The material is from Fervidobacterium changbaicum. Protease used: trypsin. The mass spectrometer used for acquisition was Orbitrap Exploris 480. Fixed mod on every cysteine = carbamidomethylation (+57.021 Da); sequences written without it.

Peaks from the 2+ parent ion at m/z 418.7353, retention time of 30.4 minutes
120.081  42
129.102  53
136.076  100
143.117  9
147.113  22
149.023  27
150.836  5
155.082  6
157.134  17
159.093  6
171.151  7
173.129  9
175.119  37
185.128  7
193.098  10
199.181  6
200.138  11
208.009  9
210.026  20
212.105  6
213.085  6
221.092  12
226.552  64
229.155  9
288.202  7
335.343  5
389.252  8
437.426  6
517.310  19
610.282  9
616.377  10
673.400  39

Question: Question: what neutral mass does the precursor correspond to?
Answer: The expression (m/z − 1.00728) × 2 evaluates to 835.456 Da.

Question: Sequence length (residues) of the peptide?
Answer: Peptide length = 7 residues.

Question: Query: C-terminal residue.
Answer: Arginine (R).

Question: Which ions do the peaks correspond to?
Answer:
- 136.076: Imm-Y
- 175.119: y1
- 193.098: a2
- 221.092: b2
- 288.202: y2
- 389.252: y3
- 517.310: y4
- 616.377: y5
- 673.400: y6

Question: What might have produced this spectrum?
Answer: YGVQTLR, probability 99%

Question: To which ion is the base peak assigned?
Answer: m/z 136.076, ion Imm-Y, the immonium ion of tyrosine.

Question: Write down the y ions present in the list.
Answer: y1, y2, y3, y4, y5 and y6.